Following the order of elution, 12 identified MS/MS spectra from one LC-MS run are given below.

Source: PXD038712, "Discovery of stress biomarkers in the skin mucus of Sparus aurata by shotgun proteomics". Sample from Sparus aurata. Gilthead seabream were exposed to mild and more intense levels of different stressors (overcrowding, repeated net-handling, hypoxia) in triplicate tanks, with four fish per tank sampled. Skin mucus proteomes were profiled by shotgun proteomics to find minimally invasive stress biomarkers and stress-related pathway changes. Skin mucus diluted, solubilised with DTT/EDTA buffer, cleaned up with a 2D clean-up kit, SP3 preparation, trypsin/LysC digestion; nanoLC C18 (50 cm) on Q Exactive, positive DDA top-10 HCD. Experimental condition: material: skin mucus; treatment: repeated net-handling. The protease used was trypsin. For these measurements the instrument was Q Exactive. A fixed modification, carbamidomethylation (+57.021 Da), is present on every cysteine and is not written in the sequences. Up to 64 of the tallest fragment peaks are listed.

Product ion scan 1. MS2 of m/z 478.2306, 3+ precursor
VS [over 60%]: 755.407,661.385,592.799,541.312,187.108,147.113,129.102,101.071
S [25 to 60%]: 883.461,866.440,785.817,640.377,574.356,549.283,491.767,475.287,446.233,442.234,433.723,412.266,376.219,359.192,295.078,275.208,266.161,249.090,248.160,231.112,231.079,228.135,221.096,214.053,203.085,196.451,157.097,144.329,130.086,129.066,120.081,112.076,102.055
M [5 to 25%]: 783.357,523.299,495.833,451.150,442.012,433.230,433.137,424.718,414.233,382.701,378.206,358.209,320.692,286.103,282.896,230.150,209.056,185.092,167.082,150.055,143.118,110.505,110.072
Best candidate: M[+15.9949]TSDVQDVEHKK (prob. 99%)
Intensity explained: 53%
Cleavages seen: 10 of 11
Residues whose order the peaks leave open: M1-T2
Ion assignments:
imm Q 101.071
imm E 102.055
imm H 110.072
y1-H2O 129.102
y1-NH3 130.086
y1 147.113
b2-CH4SO 185.092
a2 221.096
internal VQ 228.135
b2-H2O 231.079
b2 249.090
internal HK 266.161
y2 275.208
y5++ 320.692
y6++ 378.206
y3 412.266
b4-H2O 433.137
y7-H2O++ 433.230
y7-NH3++ 433.723
y7++ 442.234
b4 451.150
y8++ 491.767
y4-H2O 523.299
y4 541.312
y9++ 549.283
y10++ 592.799
y5 640.377
y6 755.407
y7-NH3 866.440
y7 883.461

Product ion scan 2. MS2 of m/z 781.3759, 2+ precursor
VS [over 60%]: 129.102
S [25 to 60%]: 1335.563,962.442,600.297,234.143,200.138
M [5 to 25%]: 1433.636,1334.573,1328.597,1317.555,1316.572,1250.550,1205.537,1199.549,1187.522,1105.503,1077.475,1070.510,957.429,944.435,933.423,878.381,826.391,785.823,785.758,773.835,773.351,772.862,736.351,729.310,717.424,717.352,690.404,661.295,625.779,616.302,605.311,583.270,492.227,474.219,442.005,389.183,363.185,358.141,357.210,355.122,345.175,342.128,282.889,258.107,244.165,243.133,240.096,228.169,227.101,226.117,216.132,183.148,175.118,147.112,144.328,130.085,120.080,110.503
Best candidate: KVEQDPEMLEESK (prob. 99%)
Intensity explained: 65%
Cleavages seen: 11 of 12
Residues whose order the peaks leave open: P6-E7
Ion assignments:
y1-H2O 129.102
y1-NH3 130.085
y1 147.112
y2-H2O 216.132
internal PE 227.101
b2 228.169
y2 234.143
internal EQ-H2O 240.096
internal LE 243.133
internal EQ 258.107
internal DPE 342.128
y3-H2O 345.175
b3 357.210
internal PEM 358.141
y3 363.185
y4-H2O 474.219
y4 492.227
b5-NH3 583.270
b5 600.297
y5 605.311
internal PEMLEE 729.310
y6 736.351
precursor-NH3++ 772.862
b7 826.391
y8-H2O 944.435
b8 957.429
y8 962.442
b9 1070.510
y9 1077.475
y10-H2O 1187.522
b10 1199.549
y10 1205.537
y11-H2O 1316.572
y11-NH3 1317.555
b11 1328.597
y11 1334.573
y12 1433.636

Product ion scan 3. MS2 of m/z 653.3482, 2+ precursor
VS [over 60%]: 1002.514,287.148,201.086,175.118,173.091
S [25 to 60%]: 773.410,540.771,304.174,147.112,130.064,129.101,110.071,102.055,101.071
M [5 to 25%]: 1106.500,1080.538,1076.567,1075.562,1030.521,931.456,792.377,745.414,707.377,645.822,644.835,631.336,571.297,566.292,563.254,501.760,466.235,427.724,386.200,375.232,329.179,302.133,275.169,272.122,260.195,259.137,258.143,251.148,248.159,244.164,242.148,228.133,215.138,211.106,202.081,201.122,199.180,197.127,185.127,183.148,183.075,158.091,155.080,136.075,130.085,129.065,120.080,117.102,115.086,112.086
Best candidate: FRPLNSSEVTR (prob. 99%)
Intensity explained: 38%
Cleavages seen: 5 of 10
Residues whose order the peaks leave open: F1-R2, P3-L4, N5-E8
Ion assignments:
imm E 102.055
imm R-NH3 112.086
imm F 120.080
y1-NH3 158.091
y1 175.118
y2-NH3 259.137
b2-NH3 287.148
b2 304.174
y3 375.232
b8++ 466.235
y9++ 501.760
b10++ 566.292
y10-NH3++ 571.297
precursor-NH3++ 644.835
y7 792.377
b8 931.456
y9 1002.514
b9 1030.521

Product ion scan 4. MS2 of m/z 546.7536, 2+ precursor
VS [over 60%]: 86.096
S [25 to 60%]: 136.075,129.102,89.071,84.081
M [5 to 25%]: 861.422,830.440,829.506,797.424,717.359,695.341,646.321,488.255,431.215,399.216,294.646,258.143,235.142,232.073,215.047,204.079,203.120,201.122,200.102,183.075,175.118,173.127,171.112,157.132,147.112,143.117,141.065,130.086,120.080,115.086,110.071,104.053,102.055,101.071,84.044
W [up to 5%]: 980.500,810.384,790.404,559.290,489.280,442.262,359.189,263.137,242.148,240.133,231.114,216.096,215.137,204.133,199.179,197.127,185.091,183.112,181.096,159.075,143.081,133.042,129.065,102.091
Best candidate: ACPM[+15.9949]QWGVK (prob. 90%)
Intensity explained: 32%
Cleavages seen: 3 of 8
Residues whose order the peaks leave open: A1-C2, P3-Q5, W6-V8
Ion assignments:
imm Q-NH3 84.044
imm K-NH3 84.081
imm Q 101.071
imm M 104.053
y1-H2O 129.102
y1-NH3 130.086
imm C(cam) 133.042
y1 147.112
a2 204.079
b2 232.073
y7-CH4SO++ 399.216
y7++ 431.215
y4 489.280
y7-CH4SO 797.424
y7 861.422

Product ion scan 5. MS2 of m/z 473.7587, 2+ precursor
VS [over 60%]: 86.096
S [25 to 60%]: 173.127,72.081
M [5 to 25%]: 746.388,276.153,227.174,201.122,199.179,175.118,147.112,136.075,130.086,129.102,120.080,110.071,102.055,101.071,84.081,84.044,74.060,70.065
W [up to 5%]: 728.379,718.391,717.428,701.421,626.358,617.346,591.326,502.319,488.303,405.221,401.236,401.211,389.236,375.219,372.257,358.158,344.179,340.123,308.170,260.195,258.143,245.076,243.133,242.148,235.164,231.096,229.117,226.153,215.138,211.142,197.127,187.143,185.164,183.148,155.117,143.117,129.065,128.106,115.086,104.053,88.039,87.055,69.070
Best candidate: TVEDLLEK (prob. 99%)
Intensity explained: 72%
Cleavages seen: 6 of 7
Residues whose order the peaks leave open: T1-V2
Ion assignments:
imm V 72.081
a1 74.060
imm E-H2O 84.044
imm K-NH3 84.081
imm L/I 86.096
imm D 88.039
imm E 102.055
y1-H2O 129.102
y1-NH3 130.086
y1 147.112
a2 173.127
internal LL-CO 199.179
b2 201.122
internal LE-CO 215.138
internal LL 227.174
internal VE 229.117
internal LE 243.133
internal ED 245.076
y2-H2O 258.143
y2 276.153
internal EDL 358.158
y3 389.236
y4 502.319
y5 617.346
y6-H2O 728.379
y6 746.388

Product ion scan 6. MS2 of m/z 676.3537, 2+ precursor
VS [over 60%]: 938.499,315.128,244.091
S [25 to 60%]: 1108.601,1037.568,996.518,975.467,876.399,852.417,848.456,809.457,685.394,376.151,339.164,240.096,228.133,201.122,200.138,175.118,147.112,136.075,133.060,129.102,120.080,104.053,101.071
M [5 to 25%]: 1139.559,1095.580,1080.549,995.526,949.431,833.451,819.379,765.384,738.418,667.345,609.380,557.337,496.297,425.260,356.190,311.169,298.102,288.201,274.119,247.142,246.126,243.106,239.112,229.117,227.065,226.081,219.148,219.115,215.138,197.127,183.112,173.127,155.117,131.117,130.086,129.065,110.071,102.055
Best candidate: DQAVEAELAHLR (prob. 99%)
Intensity explained: 37%
Cleavages seen: 10 of 11
Residues whose order the peaks leave open: D1-Q2
Ion assignments:
imm Q 101.071
imm E 102.055
imm H 110.071
y1 175.118
b2-H2O 226.081
b2-NH3 227.065
b2 244.091
y2 288.201
b3-NH3 298.102
b3 315.128
y3 425.260
y4 496.297
y5 609.380
precursor-H2O++ 667.345
y6 738.418
y7 809.457
y8 938.499
y9 1037.568
y10 1108.601

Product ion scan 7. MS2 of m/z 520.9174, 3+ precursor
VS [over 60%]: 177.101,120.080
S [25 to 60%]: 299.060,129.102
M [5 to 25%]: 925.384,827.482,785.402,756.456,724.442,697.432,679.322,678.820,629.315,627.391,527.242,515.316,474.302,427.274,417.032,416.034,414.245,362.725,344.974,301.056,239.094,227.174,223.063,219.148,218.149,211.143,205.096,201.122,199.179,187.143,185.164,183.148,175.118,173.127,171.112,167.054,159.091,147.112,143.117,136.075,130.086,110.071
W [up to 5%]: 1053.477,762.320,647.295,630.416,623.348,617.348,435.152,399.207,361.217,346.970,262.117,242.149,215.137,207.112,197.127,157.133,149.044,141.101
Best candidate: GFGFVKYDNAEDAK (prob. 99%)
Intensity explained: 50%
Cleavages seen: 8 of 13
Residues whose order the peaks leave open: G1-F2, F4-V5, N9-D12
Ion assignments:
imm F 120.080
y1-H2O 129.102
y1-NH3 130.086
imm Y 136.075
y1 147.112
a2 177.101
y2-NH3 201.122
b2 205.096
y2 218.149
b3 262.117
y9++ 527.242
y6 647.295
y12++ 678.820
y12++ isotope 679.322
y7 762.320
y8 925.384
y9 1053.477

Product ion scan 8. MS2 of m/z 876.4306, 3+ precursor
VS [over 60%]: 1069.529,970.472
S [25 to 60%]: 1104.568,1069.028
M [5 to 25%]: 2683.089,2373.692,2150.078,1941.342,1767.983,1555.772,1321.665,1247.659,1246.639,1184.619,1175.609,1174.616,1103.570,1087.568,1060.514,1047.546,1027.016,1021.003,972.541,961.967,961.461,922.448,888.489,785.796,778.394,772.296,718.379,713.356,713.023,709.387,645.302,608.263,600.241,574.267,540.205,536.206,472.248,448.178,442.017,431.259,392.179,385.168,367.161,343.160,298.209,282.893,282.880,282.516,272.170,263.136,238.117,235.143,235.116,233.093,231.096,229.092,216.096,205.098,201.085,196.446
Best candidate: GTTNNSLPGTEPHSFDTAQGALGQVK (prob. 90%)
Intensity explained: 27%
Cleavages seen: 7 of 25
Residues whose order the peaks leave open: G1-S6, P8-E11, P12-H13, S14-F15, T17-L22, G23-K26
Ion assignments:
internal PGTE 385.168
y4 431.259
y15++ 778.394
y19-H2O++ 961.461
y19-NH3++ 961.967
y19++ 970.472
y10 972.541
y20++ 1027.016
y11 1087.568
y13 1321.665
y15 1555.772
Probably mixed in: VYELAAGGTAVGTGLNTR (2+, m/z 875.46): b2 263.136, b3 392.179, y7 718.379, y9 888.489, y12 1103.570, y13 1174.616

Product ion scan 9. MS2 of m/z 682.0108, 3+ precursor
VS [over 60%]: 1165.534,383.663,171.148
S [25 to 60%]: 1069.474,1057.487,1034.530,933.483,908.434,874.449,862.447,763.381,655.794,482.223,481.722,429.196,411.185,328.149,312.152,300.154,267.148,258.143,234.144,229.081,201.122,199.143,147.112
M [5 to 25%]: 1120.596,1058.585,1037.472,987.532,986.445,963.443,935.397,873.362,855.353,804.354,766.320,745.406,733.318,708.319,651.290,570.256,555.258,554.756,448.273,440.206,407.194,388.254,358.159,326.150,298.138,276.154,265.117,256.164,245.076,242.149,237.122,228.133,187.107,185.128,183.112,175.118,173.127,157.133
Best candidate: ERDQQESLALEDLELQK (prob. 99%)
Intensity explained: 15%
Cleavages seen: 8 of 16
Residues whose order the peaks leave open: E1-Q4, Q5-S7, D12-E14, L15-Q16
Ion assignments:
y1 147.112
y2-NH3 258.143
b4++ 265.117
y3 388.254
y6 745.406
b7-H2O 855.353
b7 873.362
y7 874.449
b8 986.445
y8 987.532
b9 1057.487

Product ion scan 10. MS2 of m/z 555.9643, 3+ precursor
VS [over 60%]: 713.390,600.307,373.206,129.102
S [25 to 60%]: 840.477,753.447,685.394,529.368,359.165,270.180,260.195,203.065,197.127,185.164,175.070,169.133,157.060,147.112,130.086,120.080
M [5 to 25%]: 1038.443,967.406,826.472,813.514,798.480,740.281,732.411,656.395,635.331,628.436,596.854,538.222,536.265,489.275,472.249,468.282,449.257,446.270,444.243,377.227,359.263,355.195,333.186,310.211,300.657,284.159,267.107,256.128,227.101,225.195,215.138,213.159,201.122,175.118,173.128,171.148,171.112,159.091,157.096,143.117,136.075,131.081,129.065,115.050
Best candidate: SDDGVHEINAVGLVLK (prob. 99%)
Intensity explained: 29%
Cleavages seen: 10 of 15
Residues whose order the peaks leave open: S1-D2, D3-V5, H6-E7, G12-L13
Ion assignments:
y1-H2O 129.102
y1-NH3 130.086
y1 147.112
a2 175.070
b2 203.065
y2 260.195
internal VGL 270.180
y3 359.263
y5 529.368
y11++ 596.854
y6 628.436
y14++ 732.411
b7 740.281
y8 813.514
b9 967.406
b10 1038.443
Probably mixed in: RSDIQLLSPVLAPEK (3+, m/z 555.99): b3 359.165, y3 373.206, y4 444.243, b4 472.249, b5 600.307, y6 656.395, b6 713.390, y7 753.447, b7 826.472, y8 840.477

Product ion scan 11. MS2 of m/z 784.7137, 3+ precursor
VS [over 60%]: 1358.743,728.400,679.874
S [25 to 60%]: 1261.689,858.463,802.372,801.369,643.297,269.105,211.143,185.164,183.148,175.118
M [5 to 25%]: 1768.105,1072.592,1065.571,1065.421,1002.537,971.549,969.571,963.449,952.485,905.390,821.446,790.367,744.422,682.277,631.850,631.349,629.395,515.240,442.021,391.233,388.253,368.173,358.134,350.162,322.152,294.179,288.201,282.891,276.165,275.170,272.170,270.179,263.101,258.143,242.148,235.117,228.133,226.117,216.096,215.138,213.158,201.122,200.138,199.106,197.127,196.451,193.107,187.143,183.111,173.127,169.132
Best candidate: HMVFQFDCTNTLNDQLLQK (prob. 90%)
Intensity explained: 25%
Cleavages seen: 14 of 18
Residues whose order the peaks leave open: H1-M2, T9-N10, Q15-L16, Q18-K19
Ion assignments:
y2-NH3 258.143
b2 269.105
y2 275.170
b5++ 322.152
b3-H2O 350.162
internal NDQ 358.134
b3 368.173
y3 388.253
b4 515.240
y5 629.395
b5 643.297
b11-H2O++ 682.277
y6 744.422
b6 790.367
y7 858.463
b7 905.390
y8 971.549
b8 1065.421
y9 1072.592

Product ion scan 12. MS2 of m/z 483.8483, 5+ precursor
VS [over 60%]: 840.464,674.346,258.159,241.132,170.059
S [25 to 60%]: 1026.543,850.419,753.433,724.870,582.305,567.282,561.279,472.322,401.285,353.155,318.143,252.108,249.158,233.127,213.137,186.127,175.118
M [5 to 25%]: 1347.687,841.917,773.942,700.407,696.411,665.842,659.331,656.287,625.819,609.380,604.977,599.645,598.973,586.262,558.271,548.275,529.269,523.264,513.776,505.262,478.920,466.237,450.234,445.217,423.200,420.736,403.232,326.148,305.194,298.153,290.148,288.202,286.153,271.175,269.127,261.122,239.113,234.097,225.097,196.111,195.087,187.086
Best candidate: WVGPYIGGHTPSHWSGSHAILR (prob. 99%)
Intensity explained: 64%
Cleavages seen: 19 of 21
Residues whose order the peaks leave open: W1-V2, G3-P4
Ion assignments:
y1 175.118
internal GH 195.087
internal SH 225.097
internal PY-CO 233.127
internal HT 239.113
internal GGH 252.108
a2 258.159
internal PY 261.122
y2-NH3 271.175
b2 286.153
y2 288.202
y5++ 305.194
internal GPY 318.143
internal GGHT 353.155
y3 401.285
y8++ 420.736
internal HTPS 423.200
y4 472.322
y9-NH3++ 505.262
y9++ 513.776
y14+++ 529.269
y15+++ 548.275
y16+++ 567.282
y10++ 582.305
y17+++ 604.977
y5 609.380
y11++ 625.819
y18+++ 659.331
y12++ 674.346
y6 696.411
y13++ 724.870
y7 753.433
y8 840.464
y16++ 850.419
y9 1026.543
y12 1347.687